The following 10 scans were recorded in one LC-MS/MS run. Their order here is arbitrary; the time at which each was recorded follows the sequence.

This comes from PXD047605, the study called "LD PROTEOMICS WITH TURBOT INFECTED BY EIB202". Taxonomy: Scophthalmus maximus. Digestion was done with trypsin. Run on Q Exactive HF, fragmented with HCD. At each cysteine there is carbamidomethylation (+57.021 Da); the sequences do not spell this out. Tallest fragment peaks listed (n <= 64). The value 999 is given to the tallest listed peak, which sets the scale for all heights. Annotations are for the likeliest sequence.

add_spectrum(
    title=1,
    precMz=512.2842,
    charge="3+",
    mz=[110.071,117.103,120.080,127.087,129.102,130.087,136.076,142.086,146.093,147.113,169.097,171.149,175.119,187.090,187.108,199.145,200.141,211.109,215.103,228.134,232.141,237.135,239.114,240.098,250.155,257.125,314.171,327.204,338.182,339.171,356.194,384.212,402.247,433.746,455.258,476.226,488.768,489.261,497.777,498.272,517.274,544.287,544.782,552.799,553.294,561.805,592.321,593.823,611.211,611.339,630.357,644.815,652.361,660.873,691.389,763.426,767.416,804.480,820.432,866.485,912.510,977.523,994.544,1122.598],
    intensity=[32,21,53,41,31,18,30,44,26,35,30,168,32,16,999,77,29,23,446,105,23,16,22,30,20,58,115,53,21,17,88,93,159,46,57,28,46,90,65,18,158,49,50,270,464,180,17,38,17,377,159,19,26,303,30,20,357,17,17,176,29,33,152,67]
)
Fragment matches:
- 175.119: y1
- 232.141: y2
- 402.247: y4
- 517.274: y5
- 630.357: y6
- 767.416: y7
- 384.212: y7(2+)
- 866.485: y8
- 433.746: y8(2+)
- 994.544: y9
- 497.777: y9(2+)
- 1122.598: y10
- 561.805: y10(2+)
- 611.339: y11(2+)
- 660.873: y12(2+)
- 215.103: b2
- 314.171: b3
- 977.523: y9-NH3
- 488.768: y9-H2O(2+)
- 489.261: y9-NH3(2+)
- 552.799: y10-H2O(2+)
- 553.294: y10-NH3(2+)
- 187.108: a2
- 171.149: int(VV-CO)
- 199.145: int(VV)
- 200.141: int(VQ-CO)
- 228.134: int(VQ)
- 237.135: int(VH)
- 257.125: int(QQ)
- 327.204: int(VVQ)
- 356.194: int(VQQ)
- 455.258: int(VVQQ)
- 110.071: imm. H
Sequences that fit: {"DVVVQQVHIDGLGR": "confident"}
RT: 38.0 min

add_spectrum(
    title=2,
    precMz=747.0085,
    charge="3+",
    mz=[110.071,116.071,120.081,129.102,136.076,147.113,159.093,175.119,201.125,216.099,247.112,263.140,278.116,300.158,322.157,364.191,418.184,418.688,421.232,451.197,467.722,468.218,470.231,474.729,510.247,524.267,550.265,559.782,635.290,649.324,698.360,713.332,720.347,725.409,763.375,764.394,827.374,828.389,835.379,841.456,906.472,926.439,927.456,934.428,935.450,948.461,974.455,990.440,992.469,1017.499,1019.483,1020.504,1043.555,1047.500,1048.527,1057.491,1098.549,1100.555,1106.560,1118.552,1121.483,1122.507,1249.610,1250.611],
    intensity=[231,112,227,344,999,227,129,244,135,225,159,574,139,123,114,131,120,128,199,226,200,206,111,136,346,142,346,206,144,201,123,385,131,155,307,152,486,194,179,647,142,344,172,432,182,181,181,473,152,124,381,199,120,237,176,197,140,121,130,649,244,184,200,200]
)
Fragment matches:
- 175.119: y1
- 322.157: y2
- 451.197: y3
- 550.265: y4
- 713.332: y5
- 827.374: y6
- 990.440: y7
- 1121.483: y8
- 635.290: b6
- 934.428: b9
- 467.722: b9(2+)
- 1047.500: b10
- 524.267: b10(2+)
- 1118.552: b11
- 559.782: b11(2+)
- 1249.610: b12
- 763.375: y6-CH4SO
- 926.439: y7-CH4SO
- 1100.555: b11-H2O
- 263.140: int(YV)
- 278.116: int(YN)
- 300.158: int(IAD)
- 110.071: imm. H
- 136.076: imm. Y
- 1250.611: b12 13C
Sequences that fit: {"VPDDHAIADLAMYNYVEM(ox)R": "confident"}
RT: 54.5 min

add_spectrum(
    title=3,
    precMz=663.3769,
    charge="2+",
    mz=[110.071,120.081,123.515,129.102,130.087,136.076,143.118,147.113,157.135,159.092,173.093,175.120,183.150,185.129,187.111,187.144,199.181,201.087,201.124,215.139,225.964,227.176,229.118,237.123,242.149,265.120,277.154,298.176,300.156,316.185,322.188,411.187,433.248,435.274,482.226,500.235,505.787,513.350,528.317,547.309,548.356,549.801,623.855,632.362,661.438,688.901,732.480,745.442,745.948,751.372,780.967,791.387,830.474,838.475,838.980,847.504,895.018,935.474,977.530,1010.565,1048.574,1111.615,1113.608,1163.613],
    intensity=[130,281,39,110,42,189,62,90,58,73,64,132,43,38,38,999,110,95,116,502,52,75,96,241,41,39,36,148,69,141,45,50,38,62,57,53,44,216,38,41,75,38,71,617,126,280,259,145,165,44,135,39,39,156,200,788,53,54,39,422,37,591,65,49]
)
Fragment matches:
- 175.120: y1
- 322.188: y2
- 435.274: y3
- 548.356: y4
- 661.438: y5
- 732.480: y6
- 847.504: y7
- 1010.565: y8
- 505.787: y8(2+)
- 1111.615: y9
- 215.139: b2
- 316.185: b3
- 830.474: y7-NH3
- 547.309: y9-H2O(2+)
- 298.176: b3-H2O
- 187.144: a2
- 157.135: int(AL-CO)
- 185.129: int(AL)
- 199.181: int(LL-CO)
- 227.176: int(LL)
- 237.123: int(TY-CO)
- 265.120: int(TY)
- 300.156: int(DAL)
- 120.081: imm. F
- 136.076: imm. Y
Sequences that fit: {"TLTYDALLLFR": "confident"}
RT: 72.7 min

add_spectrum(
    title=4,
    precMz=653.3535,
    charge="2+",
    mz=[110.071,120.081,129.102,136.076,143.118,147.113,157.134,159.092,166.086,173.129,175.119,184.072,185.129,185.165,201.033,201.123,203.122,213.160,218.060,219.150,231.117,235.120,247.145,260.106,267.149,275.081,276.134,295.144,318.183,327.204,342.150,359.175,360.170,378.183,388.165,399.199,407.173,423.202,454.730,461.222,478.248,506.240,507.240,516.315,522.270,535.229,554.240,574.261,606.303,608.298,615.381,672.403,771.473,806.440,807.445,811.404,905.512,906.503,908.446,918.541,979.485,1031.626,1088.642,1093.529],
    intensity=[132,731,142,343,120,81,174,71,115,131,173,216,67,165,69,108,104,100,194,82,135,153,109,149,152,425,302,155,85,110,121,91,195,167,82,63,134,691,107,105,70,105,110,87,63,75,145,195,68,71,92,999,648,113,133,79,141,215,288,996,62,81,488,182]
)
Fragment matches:
- 175.119: y1
- 516.315: y4
- 615.381: y5
- 672.403: y6
- 771.473: y7
- 918.541: y8
- 1031.626: y9
- 1088.642: y10
- 218.060: b2
- 275.081: b3
- 388.165: b4
- 535.229: b5
- 360.170: a4
- 507.240: a5
- 185.165: int(LV-CO)
- 213.160: int(LV)
- 219.150: int(FV-CO)
- 247.145: int(FV)
- 318.183: int(GLF)
- 120.081: imm. F
Sequences that fit: {"GCGLFVGVELVR": "confident"}
RT: 61.1 min

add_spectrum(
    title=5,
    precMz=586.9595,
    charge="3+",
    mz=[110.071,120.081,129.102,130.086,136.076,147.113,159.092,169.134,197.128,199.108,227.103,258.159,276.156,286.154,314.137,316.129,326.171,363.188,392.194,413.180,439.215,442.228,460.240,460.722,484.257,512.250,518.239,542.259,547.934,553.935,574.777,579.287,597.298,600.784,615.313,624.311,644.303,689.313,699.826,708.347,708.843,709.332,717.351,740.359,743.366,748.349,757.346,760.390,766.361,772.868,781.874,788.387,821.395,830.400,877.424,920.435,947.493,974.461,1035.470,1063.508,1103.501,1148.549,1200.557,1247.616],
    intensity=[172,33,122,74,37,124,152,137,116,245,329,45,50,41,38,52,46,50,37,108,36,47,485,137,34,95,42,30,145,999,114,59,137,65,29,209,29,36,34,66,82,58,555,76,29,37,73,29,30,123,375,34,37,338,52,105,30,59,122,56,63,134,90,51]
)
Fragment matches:
- 147.113: y1
- 276.156: y2
- 363.188: y3
- 460.240: y4
- 597.298: y5
- 392.194: y6(2+)
- 920.435: y7
- 460.722: y7(2+)
- 1035.470: y8
- 518.239: y8(2+)
- 1148.549: y9
- 574.777: y9(2+)
- 1247.616: y10
- 624.311: y10(2+)
- 717.351: y11(2+)
- 781.874: y12(2+)
- 830.400: y13(2+)
- 553.935: y13(3+)
- 197.128: b2
- 326.171: b3
- 512.250: b4
- 129.102: y1-H2O
- 130.086: y1-NH3
- 442.228: y4-H2O
- 579.287: y5-H2O
- 708.347: y11-H2O(2+)
- 708.843: y11-NH3(2+)
- 772.868: y12-H2O(2+)
- 821.395: y13-H2O(2+)
- 169.134: a2
- 484.257: a4
- 199.108: int(PE-CO)
- 227.103: int(PE)
- 258.159: int(WV-CO)
- 286.154: int(WV)
- 314.137: int(PSE)
- 316.129: int(EW)
- 413.180: int(PEW)
- 740.359: int(PEWVLD)
- 110.071: imm. H
- 159.092: imm. W
Sequences that fit: {"VPEWVLDHWHPSEK": "confident"}
RT: 37.8 min

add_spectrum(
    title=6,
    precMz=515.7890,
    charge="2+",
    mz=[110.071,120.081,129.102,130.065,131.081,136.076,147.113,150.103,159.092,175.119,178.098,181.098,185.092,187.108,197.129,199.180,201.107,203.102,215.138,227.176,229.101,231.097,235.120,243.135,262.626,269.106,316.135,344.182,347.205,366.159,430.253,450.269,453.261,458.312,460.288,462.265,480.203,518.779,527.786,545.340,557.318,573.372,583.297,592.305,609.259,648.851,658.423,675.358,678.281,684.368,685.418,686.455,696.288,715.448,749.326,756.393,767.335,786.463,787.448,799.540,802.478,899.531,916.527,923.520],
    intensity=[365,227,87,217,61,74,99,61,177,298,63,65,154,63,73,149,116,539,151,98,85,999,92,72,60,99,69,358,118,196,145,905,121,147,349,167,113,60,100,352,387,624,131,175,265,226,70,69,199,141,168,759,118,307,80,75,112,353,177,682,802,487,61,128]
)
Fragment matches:
- 175.119: y1
- 458.312: y4
- 545.340: y5
- 658.423: y6
- 715.448: y7
- 802.478: y8
- 899.531: y9
- 450.269: y9(2+)
- 229.101: b2
- 316.135: b3
- 201.107: a2
Sequences that fit: {"MPSGISGLLR": "confident"}
Likely co-fragmented peptide: TEIIILATR/2 at m/z 515.32, with b2 231.097, b3 344.182, y3 347.205, y4 460.288, y5 573.372, y6 686.455, y7 799.540
RT: 44.4 min

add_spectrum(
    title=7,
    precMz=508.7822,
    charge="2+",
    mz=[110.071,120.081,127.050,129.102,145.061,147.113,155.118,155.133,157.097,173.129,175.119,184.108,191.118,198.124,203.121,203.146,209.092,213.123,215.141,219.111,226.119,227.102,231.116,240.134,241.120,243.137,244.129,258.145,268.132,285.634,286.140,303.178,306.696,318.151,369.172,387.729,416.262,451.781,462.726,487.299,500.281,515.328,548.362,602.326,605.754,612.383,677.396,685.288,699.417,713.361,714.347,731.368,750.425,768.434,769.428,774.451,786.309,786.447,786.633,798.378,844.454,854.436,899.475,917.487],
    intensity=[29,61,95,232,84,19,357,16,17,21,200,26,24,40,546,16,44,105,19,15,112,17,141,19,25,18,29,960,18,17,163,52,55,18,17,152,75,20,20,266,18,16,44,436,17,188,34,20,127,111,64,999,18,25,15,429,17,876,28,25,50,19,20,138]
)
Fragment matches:
- 175.119: y1
- 515.328: y4
- 612.383: y5
- 306.696: y5(2+)
- 699.417: y6
- 786.447: y7
- 917.487: y8
- 231.116: b2
- 318.151: b3
- 768.434: y7-H2O
- 769.428: y7-NH3
- 899.475: y8-H2O
- 203.121: a2
Sequences that fit: {"VMSSPNLLR": "confident"}
RT: 25.4 min

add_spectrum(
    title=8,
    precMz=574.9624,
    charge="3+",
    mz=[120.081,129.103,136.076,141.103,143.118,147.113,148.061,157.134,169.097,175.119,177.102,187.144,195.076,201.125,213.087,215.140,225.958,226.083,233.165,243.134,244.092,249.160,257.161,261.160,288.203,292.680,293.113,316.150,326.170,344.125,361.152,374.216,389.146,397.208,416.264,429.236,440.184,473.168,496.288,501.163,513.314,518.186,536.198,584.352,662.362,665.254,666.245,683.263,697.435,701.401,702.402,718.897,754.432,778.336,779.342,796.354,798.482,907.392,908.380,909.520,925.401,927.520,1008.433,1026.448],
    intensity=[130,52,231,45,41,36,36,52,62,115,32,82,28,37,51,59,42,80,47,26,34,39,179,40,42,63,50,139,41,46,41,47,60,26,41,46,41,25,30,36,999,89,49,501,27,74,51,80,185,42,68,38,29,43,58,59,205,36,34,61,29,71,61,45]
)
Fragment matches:
- 175.119: y1
- 288.203: y2
- 416.264: y3
- 513.314: y4
- 257.161: y4(2+)
- 584.352: y5
- 292.680: y5(2+)
- 697.435: y6
- 798.482: y7
- 927.520: y8
- 244.092: b2
- 536.198: b4
- 683.263: b5
- 796.354: b6
- 925.401: b7
- 1026.448: b8
- 496.288: y4-NH3
- 909.520: y8-H2O
- 226.083: b2-H2O
- 389.146: b3-H2O
- 518.186: b4-H2O
- 665.254: b5-H2O
- 666.245: b5-NH3
- 778.336: b6-H2O
- 907.392: b7-H2O
- 1008.433: b8-H2O
- 141.103: int(AP-CO)
- 169.097: int(AP)
- 187.144: int(TL-CO)
- 215.140: int(TL)
- 233.165: int(FL-CO)
- 243.134: int(LE)
- 261.160: int(FL)
- 293.113: int(YE)
- 440.184: int(YEF)
- 120.081: imm. F
- 136.076: imm. Y
Sequences that fit: {"ENYEFLETLAPQLR": "confident"}
RT: 67.8 min

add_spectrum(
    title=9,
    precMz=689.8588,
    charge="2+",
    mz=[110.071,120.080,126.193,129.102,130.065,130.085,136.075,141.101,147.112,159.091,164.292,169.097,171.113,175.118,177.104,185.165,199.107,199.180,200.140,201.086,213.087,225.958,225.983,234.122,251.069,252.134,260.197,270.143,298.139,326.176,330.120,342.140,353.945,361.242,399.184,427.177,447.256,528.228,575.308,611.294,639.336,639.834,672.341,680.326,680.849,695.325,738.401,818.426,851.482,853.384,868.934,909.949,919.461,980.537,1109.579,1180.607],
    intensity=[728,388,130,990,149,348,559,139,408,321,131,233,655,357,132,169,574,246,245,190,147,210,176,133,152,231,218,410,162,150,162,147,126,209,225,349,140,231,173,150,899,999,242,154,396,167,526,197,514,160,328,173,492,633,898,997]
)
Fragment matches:
- 147.112: y1
- 260.197: y2
- 361.242: y3
- 738.401: y6
- 851.482: y7
- 980.537: y8
- 1109.579: y9
- 1180.607: y10
- 639.336: y11(2+)
- 199.107: b2
- 270.143: b3
- 399.184: b4
- 528.228: b5
- 129.102: y1-H2O
- 130.085: y1-NH3
- 252.134: b3-H2O
- 171.113: a2
- 680.849: p-H2O(2+)
- 141.101: int(PA-CO)
- 169.097: int(PA)
- 201.086: int(AE)
- 298.139: int(PAE)
- 120.080: imm. F
- 639.834: y11(2+) 13C
Sequences that fit: {"TPAEEITFETLK": "confident"}
RT: 42.6 min

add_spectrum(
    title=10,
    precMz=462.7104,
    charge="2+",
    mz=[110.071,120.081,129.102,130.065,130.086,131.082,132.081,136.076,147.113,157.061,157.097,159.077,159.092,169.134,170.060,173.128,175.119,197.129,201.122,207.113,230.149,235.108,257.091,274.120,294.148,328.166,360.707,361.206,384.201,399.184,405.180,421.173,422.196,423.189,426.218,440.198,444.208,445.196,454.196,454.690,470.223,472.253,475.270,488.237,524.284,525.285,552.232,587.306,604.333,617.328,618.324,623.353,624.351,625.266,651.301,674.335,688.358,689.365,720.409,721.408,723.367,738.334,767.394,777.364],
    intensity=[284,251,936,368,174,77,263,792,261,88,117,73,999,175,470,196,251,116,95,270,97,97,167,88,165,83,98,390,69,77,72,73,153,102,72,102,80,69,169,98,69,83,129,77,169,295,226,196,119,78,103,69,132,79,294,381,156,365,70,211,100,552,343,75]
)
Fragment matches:
- 147.113: y1
- 294.148: y2
- 423.189: y3
- 552.232: y4
- 651.301: y5
- 738.334: y6
- 274.120: b2
- 129.102: y1-H2O
- 130.086: y1-NH3
- 230.149: y2-CH4SO
- 405.180: y3-H2O
- 488.237: y4-CH4SO
- 587.306: y5-CH4SO
- 674.335: y6-CH4SO
- 454.196: p-NH3(2+)
- 159.092: imm. W
Sequences that fit: {"WSVEEM(ox)K": "confident"}
RT: 11.3 min